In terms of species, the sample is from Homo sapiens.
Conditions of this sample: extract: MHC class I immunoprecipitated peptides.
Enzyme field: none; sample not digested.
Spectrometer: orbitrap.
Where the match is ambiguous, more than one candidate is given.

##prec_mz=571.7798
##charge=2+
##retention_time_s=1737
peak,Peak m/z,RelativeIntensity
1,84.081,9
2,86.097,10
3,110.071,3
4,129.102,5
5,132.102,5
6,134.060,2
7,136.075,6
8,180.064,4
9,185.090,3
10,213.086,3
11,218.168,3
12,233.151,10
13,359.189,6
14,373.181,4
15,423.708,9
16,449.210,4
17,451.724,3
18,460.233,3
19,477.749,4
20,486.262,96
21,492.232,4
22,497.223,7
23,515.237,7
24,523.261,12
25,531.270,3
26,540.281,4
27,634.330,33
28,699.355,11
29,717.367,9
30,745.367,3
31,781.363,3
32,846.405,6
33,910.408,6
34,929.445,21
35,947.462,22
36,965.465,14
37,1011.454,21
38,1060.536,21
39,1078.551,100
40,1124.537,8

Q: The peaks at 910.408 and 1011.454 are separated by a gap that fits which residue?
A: A gap of 101.046 fits threonine (T), residue mass 101.048.

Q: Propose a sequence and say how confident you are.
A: RYEGKM(+15.99)ETL
P(correct): 0.99

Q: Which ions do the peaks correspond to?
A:
y1+	132.102
y2+	233.151
b3+	449.210
b5+	634.330
b6+	781.363
b7+	910.408
b8+	1011.454
b6-CH4SO+	717.367
b7-CH4SO+	846.405
b8-CH4SO+	947.462
b8-H2O++	497.223
immonium K-NH3	84.081
immonium L/I	86.097
immonium Y	136.075

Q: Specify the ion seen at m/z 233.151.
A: At m/z 233.151: y2+, corresponding to the last 2 residues (TL), charge 1+.

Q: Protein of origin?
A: E3 ubiquitin-protein ligase CBL (CBL, P22681), residues 101 to 109.